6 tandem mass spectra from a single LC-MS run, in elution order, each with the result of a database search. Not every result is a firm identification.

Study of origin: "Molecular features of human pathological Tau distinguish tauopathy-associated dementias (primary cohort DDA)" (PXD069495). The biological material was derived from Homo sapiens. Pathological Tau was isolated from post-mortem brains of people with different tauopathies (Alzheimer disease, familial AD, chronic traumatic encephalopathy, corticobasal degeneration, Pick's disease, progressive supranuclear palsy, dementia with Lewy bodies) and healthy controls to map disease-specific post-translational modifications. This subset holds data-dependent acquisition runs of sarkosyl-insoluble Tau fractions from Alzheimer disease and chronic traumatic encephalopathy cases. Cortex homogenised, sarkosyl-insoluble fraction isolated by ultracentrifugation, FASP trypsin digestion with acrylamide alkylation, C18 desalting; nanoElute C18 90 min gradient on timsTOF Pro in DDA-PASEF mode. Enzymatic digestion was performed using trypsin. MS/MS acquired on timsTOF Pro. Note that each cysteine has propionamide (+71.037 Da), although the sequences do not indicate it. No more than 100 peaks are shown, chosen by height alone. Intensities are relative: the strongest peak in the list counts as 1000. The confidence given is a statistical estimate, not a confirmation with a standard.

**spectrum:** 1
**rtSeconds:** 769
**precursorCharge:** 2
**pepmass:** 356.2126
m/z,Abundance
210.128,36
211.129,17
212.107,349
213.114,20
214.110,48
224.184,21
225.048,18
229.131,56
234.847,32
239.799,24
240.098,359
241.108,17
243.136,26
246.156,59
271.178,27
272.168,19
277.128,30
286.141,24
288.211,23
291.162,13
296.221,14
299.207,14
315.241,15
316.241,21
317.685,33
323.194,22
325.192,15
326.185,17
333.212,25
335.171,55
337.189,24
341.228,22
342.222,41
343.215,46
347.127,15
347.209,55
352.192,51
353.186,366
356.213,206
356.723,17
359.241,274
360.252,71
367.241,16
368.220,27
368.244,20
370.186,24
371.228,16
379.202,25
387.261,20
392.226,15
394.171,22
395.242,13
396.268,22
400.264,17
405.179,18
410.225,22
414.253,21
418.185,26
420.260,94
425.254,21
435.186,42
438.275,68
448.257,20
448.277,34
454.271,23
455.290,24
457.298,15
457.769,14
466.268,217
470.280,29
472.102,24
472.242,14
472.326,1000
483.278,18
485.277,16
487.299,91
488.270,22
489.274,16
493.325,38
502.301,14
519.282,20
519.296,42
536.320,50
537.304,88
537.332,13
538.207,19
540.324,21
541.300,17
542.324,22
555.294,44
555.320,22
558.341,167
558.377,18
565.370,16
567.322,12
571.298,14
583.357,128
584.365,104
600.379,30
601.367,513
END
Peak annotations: -
Best hit: unidentified

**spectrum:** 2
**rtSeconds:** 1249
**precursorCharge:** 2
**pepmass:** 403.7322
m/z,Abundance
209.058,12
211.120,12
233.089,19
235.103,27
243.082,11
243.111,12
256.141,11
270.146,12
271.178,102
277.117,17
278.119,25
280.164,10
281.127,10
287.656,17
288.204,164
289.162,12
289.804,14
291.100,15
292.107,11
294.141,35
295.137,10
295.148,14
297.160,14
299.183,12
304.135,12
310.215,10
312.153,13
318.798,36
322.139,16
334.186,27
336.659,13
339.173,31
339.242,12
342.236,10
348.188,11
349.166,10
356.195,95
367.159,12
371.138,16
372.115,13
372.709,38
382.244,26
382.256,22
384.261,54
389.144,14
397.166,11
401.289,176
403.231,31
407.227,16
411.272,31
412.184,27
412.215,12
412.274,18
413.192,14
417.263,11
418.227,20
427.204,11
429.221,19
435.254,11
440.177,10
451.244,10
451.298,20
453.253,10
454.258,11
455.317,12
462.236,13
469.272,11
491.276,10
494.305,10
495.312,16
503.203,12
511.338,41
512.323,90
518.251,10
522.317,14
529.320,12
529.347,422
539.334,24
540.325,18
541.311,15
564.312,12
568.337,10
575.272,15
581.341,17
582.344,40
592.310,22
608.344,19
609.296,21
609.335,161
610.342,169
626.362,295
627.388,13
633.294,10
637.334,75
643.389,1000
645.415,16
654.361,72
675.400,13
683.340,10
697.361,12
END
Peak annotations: -
Best hit: none found

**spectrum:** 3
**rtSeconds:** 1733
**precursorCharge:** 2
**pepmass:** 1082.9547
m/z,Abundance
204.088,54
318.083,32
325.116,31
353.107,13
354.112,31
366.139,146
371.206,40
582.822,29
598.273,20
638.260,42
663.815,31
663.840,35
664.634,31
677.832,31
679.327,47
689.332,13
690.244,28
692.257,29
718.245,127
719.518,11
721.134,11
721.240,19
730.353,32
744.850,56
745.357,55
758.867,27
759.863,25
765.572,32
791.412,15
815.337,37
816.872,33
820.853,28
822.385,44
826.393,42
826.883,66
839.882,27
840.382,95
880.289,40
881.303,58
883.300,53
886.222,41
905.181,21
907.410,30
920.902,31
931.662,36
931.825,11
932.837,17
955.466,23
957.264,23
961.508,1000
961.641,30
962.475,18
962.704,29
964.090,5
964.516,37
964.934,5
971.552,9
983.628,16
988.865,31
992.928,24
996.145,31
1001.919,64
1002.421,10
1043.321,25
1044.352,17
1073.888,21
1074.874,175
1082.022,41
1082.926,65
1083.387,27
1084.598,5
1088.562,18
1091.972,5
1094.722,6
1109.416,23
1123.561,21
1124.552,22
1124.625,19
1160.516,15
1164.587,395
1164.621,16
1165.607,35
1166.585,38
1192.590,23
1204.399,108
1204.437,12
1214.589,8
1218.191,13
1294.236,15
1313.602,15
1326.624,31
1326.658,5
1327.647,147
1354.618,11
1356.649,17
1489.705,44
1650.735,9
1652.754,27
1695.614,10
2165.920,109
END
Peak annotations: -
Best hit: no reliable match

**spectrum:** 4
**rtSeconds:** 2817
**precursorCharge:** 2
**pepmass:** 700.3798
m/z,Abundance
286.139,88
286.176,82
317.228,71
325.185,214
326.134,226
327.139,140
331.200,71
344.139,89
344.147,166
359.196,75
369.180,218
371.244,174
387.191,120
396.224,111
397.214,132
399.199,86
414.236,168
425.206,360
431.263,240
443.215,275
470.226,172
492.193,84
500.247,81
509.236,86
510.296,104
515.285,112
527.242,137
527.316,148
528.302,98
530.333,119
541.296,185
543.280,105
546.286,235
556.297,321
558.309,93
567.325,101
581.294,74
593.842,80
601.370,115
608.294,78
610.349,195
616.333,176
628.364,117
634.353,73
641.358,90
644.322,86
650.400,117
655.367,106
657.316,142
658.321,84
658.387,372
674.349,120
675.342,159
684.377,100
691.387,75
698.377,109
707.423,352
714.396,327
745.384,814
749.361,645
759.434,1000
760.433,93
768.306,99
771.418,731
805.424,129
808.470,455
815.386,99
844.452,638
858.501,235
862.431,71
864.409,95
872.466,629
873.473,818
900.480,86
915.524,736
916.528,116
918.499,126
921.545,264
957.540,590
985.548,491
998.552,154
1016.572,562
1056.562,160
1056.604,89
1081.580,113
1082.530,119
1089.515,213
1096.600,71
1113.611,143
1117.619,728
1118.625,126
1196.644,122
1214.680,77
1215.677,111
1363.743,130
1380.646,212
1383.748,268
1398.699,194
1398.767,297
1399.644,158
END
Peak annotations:
443.22,y3+ +CHL
556.30,y4+ +I
655.37,y5+ +V
674.35,b5+
745.38,b6+ +A
844.45,b7+ +V
957.54,b8+ +I
657.32,b5-NH3+
658.32,b5-NH3+ isotope
Best hit: CMRLVAVICHL - doubtful

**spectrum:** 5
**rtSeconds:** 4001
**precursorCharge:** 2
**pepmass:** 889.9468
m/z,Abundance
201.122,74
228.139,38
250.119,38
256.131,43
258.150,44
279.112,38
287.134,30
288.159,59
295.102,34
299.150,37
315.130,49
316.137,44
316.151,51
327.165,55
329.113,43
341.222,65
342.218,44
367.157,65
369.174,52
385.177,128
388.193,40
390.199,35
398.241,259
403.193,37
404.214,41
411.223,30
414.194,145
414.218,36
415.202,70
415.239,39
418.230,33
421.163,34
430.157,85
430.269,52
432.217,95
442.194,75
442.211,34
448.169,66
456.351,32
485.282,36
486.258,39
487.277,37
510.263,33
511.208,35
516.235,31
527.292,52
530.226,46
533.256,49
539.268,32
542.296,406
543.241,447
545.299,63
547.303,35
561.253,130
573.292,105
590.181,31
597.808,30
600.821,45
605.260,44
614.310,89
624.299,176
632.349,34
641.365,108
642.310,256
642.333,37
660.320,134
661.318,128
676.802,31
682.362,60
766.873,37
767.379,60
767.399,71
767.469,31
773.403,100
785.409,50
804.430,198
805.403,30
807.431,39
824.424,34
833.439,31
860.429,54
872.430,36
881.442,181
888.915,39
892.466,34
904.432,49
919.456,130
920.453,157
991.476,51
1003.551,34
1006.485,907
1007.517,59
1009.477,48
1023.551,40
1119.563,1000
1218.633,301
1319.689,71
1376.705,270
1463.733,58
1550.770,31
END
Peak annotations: -
Best hit: no reliable match

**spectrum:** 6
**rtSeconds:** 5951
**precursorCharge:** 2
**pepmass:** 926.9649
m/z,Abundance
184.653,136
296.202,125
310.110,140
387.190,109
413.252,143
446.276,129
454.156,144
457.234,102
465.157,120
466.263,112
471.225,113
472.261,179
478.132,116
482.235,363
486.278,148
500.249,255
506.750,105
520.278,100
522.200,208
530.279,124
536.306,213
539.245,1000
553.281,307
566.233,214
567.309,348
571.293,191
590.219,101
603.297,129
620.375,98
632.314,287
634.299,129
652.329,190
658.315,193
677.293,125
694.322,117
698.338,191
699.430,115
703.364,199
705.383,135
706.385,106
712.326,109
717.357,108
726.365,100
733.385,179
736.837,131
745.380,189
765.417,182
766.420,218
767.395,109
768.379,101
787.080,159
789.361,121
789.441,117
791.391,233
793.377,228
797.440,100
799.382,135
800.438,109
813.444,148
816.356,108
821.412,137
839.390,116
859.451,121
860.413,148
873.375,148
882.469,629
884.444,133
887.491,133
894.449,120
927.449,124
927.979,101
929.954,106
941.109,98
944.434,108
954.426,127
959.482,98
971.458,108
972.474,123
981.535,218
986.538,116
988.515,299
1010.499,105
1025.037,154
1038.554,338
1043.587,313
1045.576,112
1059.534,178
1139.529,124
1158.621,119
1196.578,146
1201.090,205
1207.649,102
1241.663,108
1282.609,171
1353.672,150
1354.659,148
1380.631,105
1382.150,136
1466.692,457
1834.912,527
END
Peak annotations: -
Best hit: no confident match